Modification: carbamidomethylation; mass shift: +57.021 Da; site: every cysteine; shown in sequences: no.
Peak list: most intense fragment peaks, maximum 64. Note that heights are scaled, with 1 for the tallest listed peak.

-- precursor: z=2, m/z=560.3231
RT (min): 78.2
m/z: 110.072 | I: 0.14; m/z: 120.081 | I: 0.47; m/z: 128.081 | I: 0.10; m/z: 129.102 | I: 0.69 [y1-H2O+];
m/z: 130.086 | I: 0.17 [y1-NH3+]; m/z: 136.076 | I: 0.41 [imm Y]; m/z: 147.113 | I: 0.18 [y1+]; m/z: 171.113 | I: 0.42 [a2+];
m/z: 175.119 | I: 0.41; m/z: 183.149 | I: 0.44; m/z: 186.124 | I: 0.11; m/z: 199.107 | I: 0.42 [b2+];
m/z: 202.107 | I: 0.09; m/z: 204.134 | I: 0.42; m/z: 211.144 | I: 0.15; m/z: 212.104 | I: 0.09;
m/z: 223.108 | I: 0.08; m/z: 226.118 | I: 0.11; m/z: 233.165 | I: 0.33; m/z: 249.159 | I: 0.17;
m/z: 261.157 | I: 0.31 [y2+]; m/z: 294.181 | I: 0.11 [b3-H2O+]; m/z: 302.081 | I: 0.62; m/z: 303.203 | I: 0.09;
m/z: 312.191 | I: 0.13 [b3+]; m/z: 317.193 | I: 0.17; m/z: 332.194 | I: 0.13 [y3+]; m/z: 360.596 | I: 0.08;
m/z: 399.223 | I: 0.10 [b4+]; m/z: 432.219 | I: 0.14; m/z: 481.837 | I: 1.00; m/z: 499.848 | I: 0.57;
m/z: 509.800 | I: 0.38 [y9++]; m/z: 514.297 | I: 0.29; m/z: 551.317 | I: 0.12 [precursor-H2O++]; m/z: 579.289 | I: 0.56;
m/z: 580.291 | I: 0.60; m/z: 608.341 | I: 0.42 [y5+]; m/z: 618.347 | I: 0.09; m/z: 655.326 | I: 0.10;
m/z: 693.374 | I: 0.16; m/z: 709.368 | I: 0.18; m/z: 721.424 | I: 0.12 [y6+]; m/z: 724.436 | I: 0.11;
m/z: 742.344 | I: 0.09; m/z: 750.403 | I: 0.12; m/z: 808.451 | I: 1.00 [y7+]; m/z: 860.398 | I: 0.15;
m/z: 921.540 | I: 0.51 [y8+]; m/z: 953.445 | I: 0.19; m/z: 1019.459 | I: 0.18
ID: TPLSLYLANK - 99%
PTMs: none; Formula: C52H86N12O15; Calculated mass: 1118.6336 Da; Mass error: -1.7 ppm; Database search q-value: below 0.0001; From protein: Putative pyruvate, phosphate dikinase regulatory protein (BSQ49_06555, A0A3Q8CDD3); Residues: 159-168; Residues the ladder does not order: Y6-L7

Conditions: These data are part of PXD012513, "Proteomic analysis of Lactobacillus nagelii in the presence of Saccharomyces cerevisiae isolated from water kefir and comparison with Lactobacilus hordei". Sample details: organism: Liquorilactobacillus hordei; strain: TMW 1.1822; material: whole culture cells; treatment: none (single culture); time: 10 hour; medium: water kefir medium. The peptides result from digestion with trypsin. The peptide ions were fragmented by HCD; the mass spectrometer was Q Exactive HF.